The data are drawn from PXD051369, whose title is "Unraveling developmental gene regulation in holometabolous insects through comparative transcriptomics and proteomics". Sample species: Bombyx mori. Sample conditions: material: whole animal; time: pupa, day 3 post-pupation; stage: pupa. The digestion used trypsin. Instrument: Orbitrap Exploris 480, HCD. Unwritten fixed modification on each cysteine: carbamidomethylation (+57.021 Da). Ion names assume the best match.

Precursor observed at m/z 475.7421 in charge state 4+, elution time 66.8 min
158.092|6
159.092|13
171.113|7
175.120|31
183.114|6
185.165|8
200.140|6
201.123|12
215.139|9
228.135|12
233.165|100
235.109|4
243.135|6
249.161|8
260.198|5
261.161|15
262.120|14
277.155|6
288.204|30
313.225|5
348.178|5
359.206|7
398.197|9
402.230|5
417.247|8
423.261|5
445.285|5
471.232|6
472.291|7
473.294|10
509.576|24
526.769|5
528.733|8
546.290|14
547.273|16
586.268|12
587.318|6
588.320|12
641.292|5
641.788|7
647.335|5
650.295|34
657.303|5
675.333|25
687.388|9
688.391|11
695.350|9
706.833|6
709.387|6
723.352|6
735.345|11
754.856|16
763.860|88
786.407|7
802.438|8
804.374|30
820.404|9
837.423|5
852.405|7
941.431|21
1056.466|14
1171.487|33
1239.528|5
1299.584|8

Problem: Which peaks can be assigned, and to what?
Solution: 158.09 is y1-NH3 | 171.11 is int. IG | 175.12 is y1 | 215.14 is int. EL-CO | 228.14 is int. IGG | 233.17 is a2 | 243.14 is int. EL | 261.16 is b2 | 288.20 is y2 | 417.25 is y3 | 509.58 is y13^3 | 528.73 is y8^2 | 546.29 is y4 | 547.27 is y14^3 | 641.29 is y10-H2O^2 | 641.79 is y10-NH3^2 | 650.30 is y10^2 | 675.33 is y5 | 706.83 is y11^2 | 735.35 is y12^2 | 754.86 is y13-H2O^2 | 763.86 is y13^2 | 804.37 is y6 | 820.40 is y14^2 | 941.43 is y7 | 1056.47 is y8 | 1171.49 is y9 | 1299.58 is y10

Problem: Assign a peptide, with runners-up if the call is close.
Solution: LFIGGIKDDHEEEELR [secure, 99%]

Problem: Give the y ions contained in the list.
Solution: y1, y2, y3, y4, y5, y6, y7, y8, y9, y10, y11, y12, y13 and y14.